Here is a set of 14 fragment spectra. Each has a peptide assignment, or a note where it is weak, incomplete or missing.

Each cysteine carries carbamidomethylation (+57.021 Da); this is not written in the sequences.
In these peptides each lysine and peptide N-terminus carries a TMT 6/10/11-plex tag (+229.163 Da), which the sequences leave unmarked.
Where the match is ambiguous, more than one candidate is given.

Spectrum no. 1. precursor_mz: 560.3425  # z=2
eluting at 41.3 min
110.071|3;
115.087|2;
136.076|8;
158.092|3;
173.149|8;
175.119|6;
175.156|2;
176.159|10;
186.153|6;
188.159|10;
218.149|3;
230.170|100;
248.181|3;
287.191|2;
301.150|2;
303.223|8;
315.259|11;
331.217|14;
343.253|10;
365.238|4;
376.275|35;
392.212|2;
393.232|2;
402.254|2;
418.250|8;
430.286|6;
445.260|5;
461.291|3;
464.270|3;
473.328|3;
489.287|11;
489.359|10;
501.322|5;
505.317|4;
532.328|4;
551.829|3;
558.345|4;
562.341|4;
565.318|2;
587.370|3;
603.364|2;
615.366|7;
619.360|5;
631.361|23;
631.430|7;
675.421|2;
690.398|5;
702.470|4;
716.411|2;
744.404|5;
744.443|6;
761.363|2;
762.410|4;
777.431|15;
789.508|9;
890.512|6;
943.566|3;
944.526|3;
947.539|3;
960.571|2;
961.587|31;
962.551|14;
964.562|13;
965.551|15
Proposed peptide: not identified

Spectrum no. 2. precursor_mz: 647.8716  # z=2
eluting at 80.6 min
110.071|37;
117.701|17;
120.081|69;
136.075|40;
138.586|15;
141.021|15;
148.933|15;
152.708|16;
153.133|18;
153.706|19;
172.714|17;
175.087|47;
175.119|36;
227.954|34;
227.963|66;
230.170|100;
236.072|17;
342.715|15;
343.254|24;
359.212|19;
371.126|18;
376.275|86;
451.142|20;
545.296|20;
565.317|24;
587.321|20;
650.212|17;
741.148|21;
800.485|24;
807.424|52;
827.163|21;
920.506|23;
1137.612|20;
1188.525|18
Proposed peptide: EWYVIISR (confidence 0.70)
Annotation: 136.08 -> imm. Y | 175.12 -> y(1) | 230.17 -> tag ion | 359.21 -> b(1) | 545.30 -> b(2) | 807.42 -> b(4) | 920.51 -> b(5)

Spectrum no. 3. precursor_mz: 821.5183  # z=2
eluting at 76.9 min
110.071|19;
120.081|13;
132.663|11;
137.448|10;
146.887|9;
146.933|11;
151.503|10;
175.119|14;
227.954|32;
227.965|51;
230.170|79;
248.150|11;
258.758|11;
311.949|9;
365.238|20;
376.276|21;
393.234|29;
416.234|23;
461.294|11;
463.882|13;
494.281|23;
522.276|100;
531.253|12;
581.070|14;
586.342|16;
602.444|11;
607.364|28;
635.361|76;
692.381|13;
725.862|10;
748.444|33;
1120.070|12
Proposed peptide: none found

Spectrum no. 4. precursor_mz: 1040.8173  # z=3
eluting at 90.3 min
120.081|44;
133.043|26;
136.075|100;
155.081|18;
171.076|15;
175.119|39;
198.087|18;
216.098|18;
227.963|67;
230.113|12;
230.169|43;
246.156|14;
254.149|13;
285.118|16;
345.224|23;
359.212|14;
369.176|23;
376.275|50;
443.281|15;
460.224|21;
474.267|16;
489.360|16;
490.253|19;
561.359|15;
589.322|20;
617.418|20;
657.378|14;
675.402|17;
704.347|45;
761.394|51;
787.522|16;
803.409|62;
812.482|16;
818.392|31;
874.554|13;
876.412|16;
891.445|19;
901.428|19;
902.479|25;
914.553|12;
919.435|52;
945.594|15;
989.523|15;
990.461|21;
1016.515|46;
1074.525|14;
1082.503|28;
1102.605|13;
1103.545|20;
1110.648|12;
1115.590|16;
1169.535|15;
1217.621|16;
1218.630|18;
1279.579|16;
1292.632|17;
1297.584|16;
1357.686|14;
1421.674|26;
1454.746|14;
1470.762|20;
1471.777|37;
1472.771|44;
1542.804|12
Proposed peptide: unassigned

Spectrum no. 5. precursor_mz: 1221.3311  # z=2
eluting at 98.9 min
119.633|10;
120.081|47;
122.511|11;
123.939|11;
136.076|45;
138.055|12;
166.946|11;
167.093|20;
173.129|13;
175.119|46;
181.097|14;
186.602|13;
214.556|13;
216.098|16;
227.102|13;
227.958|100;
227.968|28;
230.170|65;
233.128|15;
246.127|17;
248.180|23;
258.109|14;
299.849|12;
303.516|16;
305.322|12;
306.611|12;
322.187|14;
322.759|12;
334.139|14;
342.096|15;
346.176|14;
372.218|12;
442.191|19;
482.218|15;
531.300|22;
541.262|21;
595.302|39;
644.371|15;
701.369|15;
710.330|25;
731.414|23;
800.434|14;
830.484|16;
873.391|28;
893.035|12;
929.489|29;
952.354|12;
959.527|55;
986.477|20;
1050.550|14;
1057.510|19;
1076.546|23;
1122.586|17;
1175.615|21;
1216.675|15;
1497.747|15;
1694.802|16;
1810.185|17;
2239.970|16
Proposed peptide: no peptide assigned

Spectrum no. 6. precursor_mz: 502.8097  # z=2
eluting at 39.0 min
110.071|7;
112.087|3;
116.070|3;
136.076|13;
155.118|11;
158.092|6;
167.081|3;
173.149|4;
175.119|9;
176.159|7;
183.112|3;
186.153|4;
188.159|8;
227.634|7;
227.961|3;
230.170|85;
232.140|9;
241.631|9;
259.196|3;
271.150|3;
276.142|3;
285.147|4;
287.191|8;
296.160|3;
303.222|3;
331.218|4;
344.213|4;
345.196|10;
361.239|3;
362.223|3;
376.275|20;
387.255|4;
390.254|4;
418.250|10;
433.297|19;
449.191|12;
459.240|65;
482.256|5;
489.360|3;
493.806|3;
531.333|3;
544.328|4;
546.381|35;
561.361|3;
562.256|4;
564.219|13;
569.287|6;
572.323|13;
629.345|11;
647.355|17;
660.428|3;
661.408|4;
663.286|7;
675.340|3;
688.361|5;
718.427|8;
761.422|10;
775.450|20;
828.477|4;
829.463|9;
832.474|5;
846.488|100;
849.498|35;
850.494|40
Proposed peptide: no confident match

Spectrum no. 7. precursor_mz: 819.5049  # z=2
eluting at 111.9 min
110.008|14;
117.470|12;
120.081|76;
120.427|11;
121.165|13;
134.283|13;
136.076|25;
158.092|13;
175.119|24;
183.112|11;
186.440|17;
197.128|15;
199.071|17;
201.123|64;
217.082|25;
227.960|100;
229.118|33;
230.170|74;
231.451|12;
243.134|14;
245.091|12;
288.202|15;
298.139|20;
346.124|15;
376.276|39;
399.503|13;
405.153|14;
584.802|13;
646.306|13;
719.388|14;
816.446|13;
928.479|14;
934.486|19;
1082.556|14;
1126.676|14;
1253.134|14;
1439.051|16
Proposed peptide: no reliable match

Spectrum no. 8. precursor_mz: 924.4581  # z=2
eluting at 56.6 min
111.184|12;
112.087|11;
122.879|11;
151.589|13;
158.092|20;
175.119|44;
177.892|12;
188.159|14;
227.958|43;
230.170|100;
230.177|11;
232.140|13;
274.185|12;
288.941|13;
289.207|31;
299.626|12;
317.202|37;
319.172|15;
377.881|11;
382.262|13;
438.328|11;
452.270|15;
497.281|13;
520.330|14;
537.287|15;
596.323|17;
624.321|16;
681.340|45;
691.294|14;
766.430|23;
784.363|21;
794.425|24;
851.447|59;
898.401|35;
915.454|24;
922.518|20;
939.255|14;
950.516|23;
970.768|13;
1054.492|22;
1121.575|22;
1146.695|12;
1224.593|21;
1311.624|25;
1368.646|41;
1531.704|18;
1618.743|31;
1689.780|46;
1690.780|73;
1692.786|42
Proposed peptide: none found

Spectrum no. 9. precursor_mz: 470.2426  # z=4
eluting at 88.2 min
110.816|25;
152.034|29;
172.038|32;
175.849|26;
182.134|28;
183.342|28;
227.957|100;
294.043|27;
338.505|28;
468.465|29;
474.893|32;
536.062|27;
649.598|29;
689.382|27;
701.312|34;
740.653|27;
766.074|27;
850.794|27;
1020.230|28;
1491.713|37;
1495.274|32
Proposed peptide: unknown

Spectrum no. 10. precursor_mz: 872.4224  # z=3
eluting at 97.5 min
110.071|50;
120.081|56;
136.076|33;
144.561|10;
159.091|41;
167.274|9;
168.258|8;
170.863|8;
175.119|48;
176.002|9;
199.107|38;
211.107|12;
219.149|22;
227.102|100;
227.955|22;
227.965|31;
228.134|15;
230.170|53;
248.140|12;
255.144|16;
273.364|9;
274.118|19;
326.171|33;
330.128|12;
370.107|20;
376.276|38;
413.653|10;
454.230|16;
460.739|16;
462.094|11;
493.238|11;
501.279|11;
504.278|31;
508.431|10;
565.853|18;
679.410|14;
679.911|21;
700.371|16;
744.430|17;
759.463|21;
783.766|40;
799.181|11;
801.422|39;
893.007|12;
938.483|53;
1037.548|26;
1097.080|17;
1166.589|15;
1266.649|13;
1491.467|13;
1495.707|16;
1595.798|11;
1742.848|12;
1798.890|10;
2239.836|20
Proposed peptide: no reliable match

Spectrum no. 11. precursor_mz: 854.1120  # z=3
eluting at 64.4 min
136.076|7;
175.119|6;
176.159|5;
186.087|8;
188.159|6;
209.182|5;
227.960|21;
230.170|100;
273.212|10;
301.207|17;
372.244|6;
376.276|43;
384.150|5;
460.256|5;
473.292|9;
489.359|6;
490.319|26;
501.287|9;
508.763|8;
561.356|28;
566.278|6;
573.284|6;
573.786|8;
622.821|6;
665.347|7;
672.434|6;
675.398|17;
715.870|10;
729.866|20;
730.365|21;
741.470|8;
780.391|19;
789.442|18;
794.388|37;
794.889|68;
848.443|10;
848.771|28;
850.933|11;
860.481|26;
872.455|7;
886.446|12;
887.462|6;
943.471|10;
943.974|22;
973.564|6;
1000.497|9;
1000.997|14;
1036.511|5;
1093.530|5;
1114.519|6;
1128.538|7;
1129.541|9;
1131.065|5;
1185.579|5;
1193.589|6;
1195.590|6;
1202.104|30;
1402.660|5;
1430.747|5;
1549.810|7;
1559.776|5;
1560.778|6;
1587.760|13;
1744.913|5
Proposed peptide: no peptide assigned

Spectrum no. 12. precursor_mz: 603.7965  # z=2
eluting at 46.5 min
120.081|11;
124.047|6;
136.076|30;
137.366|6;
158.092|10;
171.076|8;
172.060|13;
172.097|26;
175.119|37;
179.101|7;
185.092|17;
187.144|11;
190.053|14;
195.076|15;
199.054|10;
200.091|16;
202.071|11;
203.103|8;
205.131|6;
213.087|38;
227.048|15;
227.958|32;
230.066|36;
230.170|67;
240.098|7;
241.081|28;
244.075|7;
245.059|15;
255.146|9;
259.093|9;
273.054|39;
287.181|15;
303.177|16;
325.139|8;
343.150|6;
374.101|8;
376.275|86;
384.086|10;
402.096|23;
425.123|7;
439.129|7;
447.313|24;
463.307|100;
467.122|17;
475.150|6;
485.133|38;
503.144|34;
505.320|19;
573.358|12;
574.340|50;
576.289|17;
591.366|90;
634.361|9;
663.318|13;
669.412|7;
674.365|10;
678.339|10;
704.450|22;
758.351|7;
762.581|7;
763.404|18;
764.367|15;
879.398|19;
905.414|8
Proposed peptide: no reliable match

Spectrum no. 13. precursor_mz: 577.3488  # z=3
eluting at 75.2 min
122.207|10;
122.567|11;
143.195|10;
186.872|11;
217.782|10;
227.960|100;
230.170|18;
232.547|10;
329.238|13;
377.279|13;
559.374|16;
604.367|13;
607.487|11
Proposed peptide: VQFM[+15.9949]VKM[+15.9949]K (confidence 0.35)
Annotation: 230.17 -> tag ion | 329.24 -> b(1) | 604.37 -> b(3)

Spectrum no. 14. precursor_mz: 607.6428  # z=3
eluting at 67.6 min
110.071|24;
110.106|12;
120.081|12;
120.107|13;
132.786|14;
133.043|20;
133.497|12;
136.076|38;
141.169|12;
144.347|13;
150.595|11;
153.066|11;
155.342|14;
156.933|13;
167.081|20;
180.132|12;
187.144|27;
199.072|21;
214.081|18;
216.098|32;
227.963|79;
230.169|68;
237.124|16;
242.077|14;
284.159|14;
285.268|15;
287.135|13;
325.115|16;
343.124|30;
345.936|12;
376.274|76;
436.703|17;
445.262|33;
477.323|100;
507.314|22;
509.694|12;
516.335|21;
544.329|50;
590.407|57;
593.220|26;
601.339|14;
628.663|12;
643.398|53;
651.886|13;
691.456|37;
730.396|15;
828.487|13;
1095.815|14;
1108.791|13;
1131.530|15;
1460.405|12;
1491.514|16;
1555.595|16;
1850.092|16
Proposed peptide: no reliable match

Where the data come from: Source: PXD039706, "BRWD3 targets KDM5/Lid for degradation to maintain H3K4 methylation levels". The material is from Drosophila melanogaster. The study asks how the Cul4-DDB1 substrate receptor BRWD3 controls H3K4 methylation in Drosophila. Anti-HA immunoprecipitates from embryos expressing BRWD3-HA and from Oregon-R control embryos (three biological replicates each) were TMT-labelled, pooled and analysed together to find BRWD3 interactors. Conditions of this sample: material: embryos; time: 18-24 h after egg laying; extract: anti-HA immunoprecipitation; mixed conditions: BRWD3-HA IP and Oregon-R control IP, 3 replicates each. Protease used: trypsin. Mass spectrometer Orbitrap Fusion, fragmentation HCD.